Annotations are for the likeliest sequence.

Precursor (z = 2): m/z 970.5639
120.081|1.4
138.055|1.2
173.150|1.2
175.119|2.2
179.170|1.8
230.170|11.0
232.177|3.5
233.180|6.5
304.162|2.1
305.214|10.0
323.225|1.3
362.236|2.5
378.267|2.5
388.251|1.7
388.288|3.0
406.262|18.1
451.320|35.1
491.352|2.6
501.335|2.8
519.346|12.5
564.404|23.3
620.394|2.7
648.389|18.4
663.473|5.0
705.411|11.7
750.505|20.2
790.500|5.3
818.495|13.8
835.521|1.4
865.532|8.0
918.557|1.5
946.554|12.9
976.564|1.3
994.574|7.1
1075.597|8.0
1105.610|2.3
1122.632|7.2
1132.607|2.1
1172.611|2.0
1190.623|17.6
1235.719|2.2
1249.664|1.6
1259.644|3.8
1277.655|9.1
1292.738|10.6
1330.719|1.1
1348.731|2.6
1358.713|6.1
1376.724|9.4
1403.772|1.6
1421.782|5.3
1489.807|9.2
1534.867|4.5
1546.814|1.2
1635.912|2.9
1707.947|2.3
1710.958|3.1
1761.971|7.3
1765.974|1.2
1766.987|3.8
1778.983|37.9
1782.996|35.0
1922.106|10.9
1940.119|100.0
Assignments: [(451.320, "y1"), (564.404, "y2"), (663.473, "y3"), (750.505, "y4"), (865.532, "y5"), (994.574, "y6"), (1122.632, "y7"), (1235.719, "y8"), (1292.738, "y9"), (1421.782, "y10"), (1534.867, "y11"), (406.262, "b1"), (519.346, "b2"), (648.389, "b3"), (705.411, "b4"), (818.495, "b5"), (946.554, "b6"), (1075.597, "b7"), (1190.623, "b8"), (1277.655, "b9"), (1376.724, "b10"), (1489.807, "b11"), (976.564, "y6-18"), (1105.610, "y7-17"), (1403.772, "y10-18"), (501.335, "b2-18"), (1172.611, "b8-18"), (1259.644, "b9-18"), (1358.713, "b10-18"), (378.267, "a1"), (491.352, "a2"), (620.394, "a3"), (790.500, "a5"), (918.557, "a6"), (1249.664, "a9"), (1348.731, "a10"), (1940.119, "p"), (305.214, "cleaved tag")]
Leading candidate: (tmtpro)-TIEGLQEDSVLK(tmtpro)
Match confidence: secure
Not ruled out: none
Modified residues: a TMTpro tag on the N-terminus and a TMTpro tag on K12
Formula: C73[13C]14H148N16[15N]4O28
Mass error: +0.5 ppm
Share of listed intensity explained: 74%
Bonds covered: 11 of 11
Precursor neutral mass: 1939.113 Da
Residues the ladder does not order: none

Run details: The sample was sourced from Python bivittatus. Sample conditions: material: heart ventricle tissue; mixed: pooled feeding timepoints (TMT multiplex). Enzymatic digestion was performed using trypsin. Source instrument: Q Exactive HF-X. Fragment peaks have been charge-reduced to 1+ wherever their charge could be determined.